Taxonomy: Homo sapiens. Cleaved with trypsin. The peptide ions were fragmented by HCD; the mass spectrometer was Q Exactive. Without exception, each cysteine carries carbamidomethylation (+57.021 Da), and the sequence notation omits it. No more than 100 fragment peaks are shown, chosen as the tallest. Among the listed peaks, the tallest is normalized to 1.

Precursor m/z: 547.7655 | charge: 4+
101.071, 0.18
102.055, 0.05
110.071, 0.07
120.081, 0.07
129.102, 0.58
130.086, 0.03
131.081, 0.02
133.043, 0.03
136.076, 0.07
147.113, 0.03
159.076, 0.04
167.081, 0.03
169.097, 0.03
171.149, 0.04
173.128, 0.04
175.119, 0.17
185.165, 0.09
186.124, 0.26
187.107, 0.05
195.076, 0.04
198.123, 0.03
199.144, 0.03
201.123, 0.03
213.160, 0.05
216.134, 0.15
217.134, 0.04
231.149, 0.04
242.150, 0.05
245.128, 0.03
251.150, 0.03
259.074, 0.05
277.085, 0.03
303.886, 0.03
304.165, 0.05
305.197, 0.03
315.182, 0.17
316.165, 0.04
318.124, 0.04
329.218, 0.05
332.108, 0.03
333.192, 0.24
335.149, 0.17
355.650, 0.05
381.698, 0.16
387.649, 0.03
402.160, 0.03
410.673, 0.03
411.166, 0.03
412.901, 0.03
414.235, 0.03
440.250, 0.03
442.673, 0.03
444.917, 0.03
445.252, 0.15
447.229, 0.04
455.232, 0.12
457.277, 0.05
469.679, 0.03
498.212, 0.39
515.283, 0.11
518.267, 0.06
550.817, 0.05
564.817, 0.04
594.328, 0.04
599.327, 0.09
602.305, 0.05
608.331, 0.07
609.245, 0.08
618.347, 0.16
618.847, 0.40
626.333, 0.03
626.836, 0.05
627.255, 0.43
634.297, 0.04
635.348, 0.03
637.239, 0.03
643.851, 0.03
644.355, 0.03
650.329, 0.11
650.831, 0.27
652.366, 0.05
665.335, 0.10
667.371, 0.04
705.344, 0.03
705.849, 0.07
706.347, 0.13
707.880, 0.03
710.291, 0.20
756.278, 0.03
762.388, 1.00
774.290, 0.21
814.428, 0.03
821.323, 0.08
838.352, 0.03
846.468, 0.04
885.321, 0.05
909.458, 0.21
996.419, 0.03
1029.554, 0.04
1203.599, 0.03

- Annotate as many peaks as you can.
  101.071: imm Q
102.055: imm E
133.043: imm C(cam)
136.076: imm Y
175.119: y1
198.123: b2-H2O
216.134: b2
318.124: y2-NH3
329.218: b3
332.108: internal ESD
335.149: y2
355.650: y5-CH4SO²⁺
387.649: y5²⁺
440.250: b4-NH3
442.673: y6-H2O²⁺
457.277: b4
498.212: y3
515.283: b9²⁺
564.817: b10²⁺
599.327: b11-H2O²⁺
608.331: b11²⁺
609.245: y4-H2O
627.255: y4
643.851: b12²⁺
644.355: b12²⁺ 13C
707.880: b13²⁺
710.291: y5-CH4SO
756.278: y5-H2O
774.290: y5
838.352: y6-CH4SO
885.321: y6-NH3
996.419: y8-CH4SO
1029.554: b9

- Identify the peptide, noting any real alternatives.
  SKIQKLESDVSAQM[+15.9949]EYCR (98%)